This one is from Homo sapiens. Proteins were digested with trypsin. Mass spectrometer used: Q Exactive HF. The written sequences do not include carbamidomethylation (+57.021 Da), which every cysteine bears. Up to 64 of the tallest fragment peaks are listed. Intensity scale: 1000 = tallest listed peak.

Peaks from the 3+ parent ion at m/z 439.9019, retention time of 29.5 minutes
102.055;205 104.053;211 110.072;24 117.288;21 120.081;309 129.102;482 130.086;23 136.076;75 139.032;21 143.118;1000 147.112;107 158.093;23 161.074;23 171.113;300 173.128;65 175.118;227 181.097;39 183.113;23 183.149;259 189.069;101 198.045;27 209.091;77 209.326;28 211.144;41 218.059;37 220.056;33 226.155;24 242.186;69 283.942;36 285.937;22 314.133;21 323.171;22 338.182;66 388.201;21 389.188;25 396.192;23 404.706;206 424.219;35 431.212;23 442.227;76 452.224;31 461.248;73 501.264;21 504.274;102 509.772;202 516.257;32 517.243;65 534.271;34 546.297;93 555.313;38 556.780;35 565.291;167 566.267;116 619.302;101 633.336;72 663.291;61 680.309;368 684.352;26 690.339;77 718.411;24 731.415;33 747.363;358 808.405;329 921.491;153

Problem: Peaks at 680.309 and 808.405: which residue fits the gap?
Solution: The spacing of 128.096 matches lysine (K), whose residue mass is 128.095.

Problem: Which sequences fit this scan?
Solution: GLEPLKNNNYR (very high)

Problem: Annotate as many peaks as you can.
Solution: 102.055 -> imm. E, 136.076 -> imm. Y, 143.118 -> a2, 158.093 -> y1-NH3, 171.113 -> b2, 175.118 -> y1, 183.149 -> int(PL-CO), 211.144 -> int(PL), 242.186 -> int(LK), 338.182 -> y2, 396.192 -> y6-NH3^2+, 404.706 -> y6^2+, 452.224 -> y3, 461.248 -> y7^2+, 501.264 -> y8-NH3^2+, 509.772 -> y8^2+, 565.291 -> y9-H2O^2+, 566.267 -> y4, 680.309 -> y5, 808.405 -> y6, 921.491 -> y7

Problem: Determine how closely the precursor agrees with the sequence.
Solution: Expected m/z 439.9018; deviation +0.1 ppm.

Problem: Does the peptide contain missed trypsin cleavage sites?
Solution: Yes: after K6 (1 in all).

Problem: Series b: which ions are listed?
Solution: b2.